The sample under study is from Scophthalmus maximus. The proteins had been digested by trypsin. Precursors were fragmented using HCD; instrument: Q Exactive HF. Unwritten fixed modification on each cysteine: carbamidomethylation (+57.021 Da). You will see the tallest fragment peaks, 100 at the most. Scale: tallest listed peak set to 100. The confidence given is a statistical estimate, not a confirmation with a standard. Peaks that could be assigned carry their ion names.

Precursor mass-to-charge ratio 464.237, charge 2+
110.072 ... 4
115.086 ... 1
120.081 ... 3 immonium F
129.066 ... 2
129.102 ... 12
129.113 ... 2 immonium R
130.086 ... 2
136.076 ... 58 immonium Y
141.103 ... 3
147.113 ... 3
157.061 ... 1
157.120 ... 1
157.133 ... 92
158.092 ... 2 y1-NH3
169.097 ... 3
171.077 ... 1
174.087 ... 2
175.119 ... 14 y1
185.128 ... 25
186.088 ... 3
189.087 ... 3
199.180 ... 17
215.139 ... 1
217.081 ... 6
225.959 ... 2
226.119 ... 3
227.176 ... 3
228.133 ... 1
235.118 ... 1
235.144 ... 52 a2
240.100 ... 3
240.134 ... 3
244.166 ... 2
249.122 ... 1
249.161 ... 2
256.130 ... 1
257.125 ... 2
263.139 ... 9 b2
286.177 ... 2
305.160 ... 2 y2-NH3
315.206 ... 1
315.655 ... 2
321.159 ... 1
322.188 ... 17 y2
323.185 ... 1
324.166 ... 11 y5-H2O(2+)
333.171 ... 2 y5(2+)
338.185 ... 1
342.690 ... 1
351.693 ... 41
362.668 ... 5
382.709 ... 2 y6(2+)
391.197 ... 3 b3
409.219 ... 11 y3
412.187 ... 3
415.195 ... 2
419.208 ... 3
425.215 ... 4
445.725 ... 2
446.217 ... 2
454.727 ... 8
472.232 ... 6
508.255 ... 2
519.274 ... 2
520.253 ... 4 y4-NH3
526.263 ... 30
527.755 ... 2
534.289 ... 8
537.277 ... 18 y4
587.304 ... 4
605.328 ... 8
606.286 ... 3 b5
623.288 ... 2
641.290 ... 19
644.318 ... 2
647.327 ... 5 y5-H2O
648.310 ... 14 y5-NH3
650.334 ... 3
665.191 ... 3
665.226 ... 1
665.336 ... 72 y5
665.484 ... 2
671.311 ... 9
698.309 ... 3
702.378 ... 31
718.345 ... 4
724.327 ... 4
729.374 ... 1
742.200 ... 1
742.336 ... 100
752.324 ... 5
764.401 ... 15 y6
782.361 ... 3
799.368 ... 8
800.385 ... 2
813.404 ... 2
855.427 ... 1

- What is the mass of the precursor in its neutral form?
  926.459 Da; that is (m/z − 1.00728) times 2.

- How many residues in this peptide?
  A total of 7 residues.

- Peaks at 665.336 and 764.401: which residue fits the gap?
  The gap is 99.065, which matches valine (V), residue mass 99.068.

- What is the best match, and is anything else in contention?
  YVQQSFR
How sure: secure